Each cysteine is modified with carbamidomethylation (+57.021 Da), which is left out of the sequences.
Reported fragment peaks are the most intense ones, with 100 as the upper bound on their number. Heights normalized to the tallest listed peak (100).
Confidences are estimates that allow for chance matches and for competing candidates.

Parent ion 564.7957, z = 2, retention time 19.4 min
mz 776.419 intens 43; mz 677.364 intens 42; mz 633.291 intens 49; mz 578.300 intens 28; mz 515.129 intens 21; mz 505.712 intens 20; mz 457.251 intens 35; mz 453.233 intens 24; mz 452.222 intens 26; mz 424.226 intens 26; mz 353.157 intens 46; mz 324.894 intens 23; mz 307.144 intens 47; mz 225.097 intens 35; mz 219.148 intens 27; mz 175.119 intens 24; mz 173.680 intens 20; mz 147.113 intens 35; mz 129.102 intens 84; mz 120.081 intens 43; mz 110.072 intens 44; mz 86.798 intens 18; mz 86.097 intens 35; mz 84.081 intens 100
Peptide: AGSHVVLSACK
Confidence: firm, 99%
Elemental formula: C47H81N15O15S | Precursor mass error: +1.0 ppm | Explained intensity: 62% | Cleavages seen: 6 of 10 | Organism: Toxoplasma gondii | Precursor neutral mass: 1127.577 Da
Matched peaks:
y1 +K: 147.113
y2 +C: 307.144
y5 +LSA: 578.300
y6 +V: 677.364
y8++ +HV: 457.251
b4: 353.157
b5 +V: 452.222
y1-H2O: 129.102
int SH: 225.097
imm. K-NH3: 84.081
imm. L/I: 86.097
imm. H: 110.072

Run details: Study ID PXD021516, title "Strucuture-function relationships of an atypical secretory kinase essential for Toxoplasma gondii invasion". Sample from Toxoplasma gondii GT1. Cleavage enzyme: trypsin. MS used: Q Exactive Plus.